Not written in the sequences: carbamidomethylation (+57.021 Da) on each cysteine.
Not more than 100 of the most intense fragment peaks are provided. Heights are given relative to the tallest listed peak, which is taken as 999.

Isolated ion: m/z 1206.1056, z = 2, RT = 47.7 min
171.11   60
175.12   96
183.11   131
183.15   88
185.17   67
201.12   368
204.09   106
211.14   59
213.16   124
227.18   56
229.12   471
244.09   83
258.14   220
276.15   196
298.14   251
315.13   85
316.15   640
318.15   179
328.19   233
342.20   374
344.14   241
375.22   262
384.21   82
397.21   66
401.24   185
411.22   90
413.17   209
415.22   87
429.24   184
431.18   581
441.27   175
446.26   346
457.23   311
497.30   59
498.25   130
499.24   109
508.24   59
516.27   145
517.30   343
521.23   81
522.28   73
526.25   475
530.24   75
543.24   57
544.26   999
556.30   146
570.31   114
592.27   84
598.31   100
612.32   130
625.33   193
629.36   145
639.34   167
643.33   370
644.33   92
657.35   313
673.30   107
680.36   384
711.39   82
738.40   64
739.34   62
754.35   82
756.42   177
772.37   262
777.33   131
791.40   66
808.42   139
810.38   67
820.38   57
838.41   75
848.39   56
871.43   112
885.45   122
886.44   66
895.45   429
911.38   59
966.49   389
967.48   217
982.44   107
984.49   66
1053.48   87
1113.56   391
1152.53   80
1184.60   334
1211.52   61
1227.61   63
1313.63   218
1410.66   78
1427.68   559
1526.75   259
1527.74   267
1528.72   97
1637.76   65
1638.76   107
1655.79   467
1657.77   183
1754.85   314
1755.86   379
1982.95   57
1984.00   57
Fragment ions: [(171.11, "AV internal"), (183.11, "b2-H2O"), (185.17, "IV-CO internal"), (201.12, "b2"), (213.16, "IV internal"), (229.12, "DI internal"), (244.09, "NE internal"), (258.14, "y2-H2O"), (276.15, "y2"), (298.14, "b3-H2O"), (315.13, "NEA internal"), (316.15, "b3"), (328.19, "DIV internal"), (342.20, "IDI internal"), (344.14, "DID internal"), (375.22, "y3"), (401.24, "a4"), (411.22, "b4-H2O"), (429.24, "b4"), (431.18, "SDID internal"), (441.27, "IDIV internal"), (446.26, "y4"), (457.23, "DIDI internal"), (517.30, "y5"), (526.25, "b5-H2O"), (544.26, "b5"), (639.34, "b6-H2O"), (657.35, "b6"), (680.36, "y6"), (738.40, "b7-H2O"), (756.42, "b7"), (791.40, "y7-NH3"), (808.42, "y7"), (885.45, "b8"), (895.45, "y8"), (966.49, "y9"), (1113.56, "y10"), (1184.60, "y11"), (1227.61, "b11"), (1313.63, "y12"), (1410.66, "y13-NH3"), (1427.68, "y13"), (1526.75, "y14"), (1527.74, "y14+i"), (1638.76, "y15-NH3"), (1655.79, "y15"), (1754.85, "y16"), (1755.86, "y16+i")]
First choice: LSDIDIVEVNEAFASQYAAVEK (99%)
Modified residues: none
Elemental formula: C107H167N25O38
Monoisotopic mass: 2410.1904 Da
Precursor mass error: +2.6 ppm
Protein's organism: Trichuris suis

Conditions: Species: Trichuris suis. Digest: trypsin. Note that the instrument was Q Exactive.